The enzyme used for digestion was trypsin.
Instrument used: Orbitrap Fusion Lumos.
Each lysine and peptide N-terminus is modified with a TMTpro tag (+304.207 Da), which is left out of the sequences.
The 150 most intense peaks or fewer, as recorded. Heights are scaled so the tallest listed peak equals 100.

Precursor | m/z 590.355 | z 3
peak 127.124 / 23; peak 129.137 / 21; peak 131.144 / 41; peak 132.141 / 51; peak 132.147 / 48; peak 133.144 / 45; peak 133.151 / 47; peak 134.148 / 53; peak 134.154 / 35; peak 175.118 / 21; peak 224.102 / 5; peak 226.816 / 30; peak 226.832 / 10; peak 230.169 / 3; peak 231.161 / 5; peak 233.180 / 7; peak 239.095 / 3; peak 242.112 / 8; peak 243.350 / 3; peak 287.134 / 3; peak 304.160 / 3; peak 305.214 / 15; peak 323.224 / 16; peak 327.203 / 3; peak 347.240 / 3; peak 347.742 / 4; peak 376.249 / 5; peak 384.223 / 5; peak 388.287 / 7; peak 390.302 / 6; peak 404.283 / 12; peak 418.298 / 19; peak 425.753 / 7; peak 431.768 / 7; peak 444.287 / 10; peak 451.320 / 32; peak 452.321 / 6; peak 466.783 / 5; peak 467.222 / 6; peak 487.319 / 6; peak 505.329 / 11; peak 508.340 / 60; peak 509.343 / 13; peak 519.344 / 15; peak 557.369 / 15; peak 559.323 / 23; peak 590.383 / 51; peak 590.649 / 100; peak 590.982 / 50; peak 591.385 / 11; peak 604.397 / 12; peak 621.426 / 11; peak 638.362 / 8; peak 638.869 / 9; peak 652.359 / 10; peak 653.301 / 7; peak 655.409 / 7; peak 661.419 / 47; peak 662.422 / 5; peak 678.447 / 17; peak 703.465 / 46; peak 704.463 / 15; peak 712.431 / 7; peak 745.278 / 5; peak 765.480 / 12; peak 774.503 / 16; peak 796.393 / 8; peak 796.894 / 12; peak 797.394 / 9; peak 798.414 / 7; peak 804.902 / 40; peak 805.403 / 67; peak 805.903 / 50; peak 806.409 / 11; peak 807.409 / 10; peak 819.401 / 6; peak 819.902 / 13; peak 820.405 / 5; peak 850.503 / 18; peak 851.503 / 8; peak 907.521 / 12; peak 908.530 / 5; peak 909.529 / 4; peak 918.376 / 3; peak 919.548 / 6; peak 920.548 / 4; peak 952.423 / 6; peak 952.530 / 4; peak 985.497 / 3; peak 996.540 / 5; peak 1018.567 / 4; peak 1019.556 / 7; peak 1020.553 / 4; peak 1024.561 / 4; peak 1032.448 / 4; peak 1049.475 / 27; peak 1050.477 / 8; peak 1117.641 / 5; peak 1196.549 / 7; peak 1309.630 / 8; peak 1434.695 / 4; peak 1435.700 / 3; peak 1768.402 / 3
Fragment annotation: 451.320 (y1), 508.340 (y2), 621.426 (y3), 678.447 (y4), 765.480 (y5), 431.768 (y6++), 919.548 (y7), 418.298 (b1), 519.344 (b2), 703.465 (b4), 850.503 (b5), 907.521 (b6), 604.397 (y3-NH3), 661.419 (y4-NH3), 390.302 (a1), 224.102 (internal GPS-H2O), 242.112 (internal GPS), 305.214 (tag ion), 127.124 (tag reporter), 129.137 (tag reporter), 131.144 (tag reporter), 132.141 (tag reporter), 132.147 (tag reporter), 133.144 (tag reporter), 133.151 (tag reporter), 134.148 (tag reporter), 134.154 (tag reporter), 452.321 (y1 isotope), 509.343 (y2 isotope), 662.422 (y4-NH3 isotope), 704.463 (b4 isotope), 851.503 (b5 isotope), 908.530 (b6 isotope), 909.529 (b6 2nd isotope), 920.548 (y7 isotope)
Interpretation: ITAIM[Oxidation]GPSGIGK
ID confidence: very high
Modifications: oxidation on M5 | Molecular formula: C66[13C]14H139N15[15N]4O22S | Calculated mass: 1768.0414 Da | Intensity explained: 47% | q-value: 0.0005 | Order taken from the database: A3-I4